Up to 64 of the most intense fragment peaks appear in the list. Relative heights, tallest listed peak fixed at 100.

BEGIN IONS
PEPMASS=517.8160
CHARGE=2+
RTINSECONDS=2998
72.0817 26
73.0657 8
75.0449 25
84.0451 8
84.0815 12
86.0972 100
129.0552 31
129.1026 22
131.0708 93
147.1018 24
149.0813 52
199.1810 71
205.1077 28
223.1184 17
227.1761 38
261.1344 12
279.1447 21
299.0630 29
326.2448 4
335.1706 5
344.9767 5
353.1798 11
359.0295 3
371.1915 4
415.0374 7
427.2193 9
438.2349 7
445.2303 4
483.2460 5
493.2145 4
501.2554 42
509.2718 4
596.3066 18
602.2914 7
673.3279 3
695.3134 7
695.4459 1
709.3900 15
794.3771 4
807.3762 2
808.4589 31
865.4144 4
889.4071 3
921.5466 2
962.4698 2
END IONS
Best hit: LIVISAYQK, 0.99
Formula: C49H83N11O13; Precursor mass error: +0.3 ppm; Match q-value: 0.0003; Species: Plasmodium falciparum; Neutral mass: 1033.617 Da; Order not shown by the fragments: Y7-K9
Peak annotations: 72.0817: imm V, 84.0451: imm Q-17, 84.0815: imm K-17, 86.0972: imm L/I, 129.1026: y(1)-18, 199.1810: a(2), 227.1761: b(2), 326.2448: b(3), 438.2349: y(3), 509.2718: y(4), 596.3066: y(5), 709.3900: y(6), 808.4589: y(7), 921.5466: y(8)

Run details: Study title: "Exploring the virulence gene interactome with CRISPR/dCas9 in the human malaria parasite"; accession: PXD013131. This one is from Plasmodium falciparum 3D7. Sample details: strain: 3D7. enzyme=trypsin. Fragment spectra were generated by HCD and measured on Q Exactive HF-X.